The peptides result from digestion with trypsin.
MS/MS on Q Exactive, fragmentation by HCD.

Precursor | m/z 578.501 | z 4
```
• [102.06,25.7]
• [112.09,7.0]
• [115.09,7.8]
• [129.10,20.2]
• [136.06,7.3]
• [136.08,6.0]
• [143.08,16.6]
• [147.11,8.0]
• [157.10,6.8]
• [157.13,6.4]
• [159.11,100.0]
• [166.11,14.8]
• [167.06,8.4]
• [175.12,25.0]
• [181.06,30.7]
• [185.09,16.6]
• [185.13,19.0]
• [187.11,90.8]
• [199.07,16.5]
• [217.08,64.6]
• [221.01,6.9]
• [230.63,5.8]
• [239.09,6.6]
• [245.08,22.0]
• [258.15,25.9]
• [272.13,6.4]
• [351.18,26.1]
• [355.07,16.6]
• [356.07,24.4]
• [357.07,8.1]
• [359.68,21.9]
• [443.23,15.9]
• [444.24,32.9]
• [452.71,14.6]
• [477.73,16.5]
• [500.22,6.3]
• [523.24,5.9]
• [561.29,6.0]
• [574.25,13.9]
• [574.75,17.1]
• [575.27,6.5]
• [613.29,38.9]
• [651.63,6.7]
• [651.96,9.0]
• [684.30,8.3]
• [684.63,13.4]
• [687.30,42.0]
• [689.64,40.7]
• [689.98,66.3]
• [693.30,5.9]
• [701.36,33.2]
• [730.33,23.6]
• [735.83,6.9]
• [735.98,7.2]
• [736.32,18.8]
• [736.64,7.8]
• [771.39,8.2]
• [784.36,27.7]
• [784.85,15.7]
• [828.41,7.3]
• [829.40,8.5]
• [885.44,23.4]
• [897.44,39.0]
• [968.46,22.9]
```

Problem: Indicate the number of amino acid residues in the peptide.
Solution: 19 residues.

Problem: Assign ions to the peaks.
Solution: 175.12 y1, 166.11 y2^2, 230.63 y3^2, 359.68 y5^2, 452.71 y7^2, 574.25 y9^2, 687.30 y11^2, 735.83 y12^2, 784.36 y13^2, 523.24 y13^3, 575.27 y14^3, 613.29 y15^3, 651.63 y16^3, 689.64 y17^3, 245.08 b2, 217.08 a2, 500.22 int(NDNR), 102.06 imm E, 112.09 imm R-17, 574.75 y9^2 13C, 651.96 y16^3 13C, 689.98 y17^3 13C

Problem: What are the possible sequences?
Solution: DENDNRPPPENEADEEERR (99%)

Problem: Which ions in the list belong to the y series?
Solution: y1, y2, y3, y5, y7, y9, y11, y12, y13, y14, y15, y16 and y17.

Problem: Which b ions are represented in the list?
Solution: b2.